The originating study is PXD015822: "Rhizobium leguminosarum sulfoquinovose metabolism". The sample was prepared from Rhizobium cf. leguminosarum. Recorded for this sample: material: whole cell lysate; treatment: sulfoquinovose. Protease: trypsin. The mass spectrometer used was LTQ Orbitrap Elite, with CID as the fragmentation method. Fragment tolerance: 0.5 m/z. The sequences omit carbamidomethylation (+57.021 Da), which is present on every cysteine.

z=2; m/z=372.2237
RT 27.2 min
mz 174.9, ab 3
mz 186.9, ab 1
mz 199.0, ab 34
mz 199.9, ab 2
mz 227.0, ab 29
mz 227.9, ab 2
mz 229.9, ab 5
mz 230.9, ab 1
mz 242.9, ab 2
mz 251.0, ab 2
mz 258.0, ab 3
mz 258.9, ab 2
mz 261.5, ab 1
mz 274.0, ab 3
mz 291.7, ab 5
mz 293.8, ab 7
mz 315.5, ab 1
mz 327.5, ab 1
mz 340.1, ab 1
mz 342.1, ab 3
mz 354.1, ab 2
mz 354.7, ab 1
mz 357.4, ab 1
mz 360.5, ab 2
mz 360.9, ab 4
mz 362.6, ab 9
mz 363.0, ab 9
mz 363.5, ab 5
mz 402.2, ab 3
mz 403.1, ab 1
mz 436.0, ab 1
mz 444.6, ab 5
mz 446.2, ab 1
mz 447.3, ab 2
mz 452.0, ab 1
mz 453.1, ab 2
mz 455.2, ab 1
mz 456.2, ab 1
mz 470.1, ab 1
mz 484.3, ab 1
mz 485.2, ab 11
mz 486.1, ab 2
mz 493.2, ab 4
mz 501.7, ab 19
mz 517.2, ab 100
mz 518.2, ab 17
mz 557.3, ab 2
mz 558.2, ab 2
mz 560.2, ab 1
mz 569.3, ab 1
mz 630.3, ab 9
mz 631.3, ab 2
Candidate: LLGGEVR - medium, 80%
Peak labels:
174.9  y1
199.0  a2
227.0  b2
274.0  y2
363.0  p-H2O++
517.2  y5
518.2  y5 M+1
630.3  y6
631.3  y6 M+1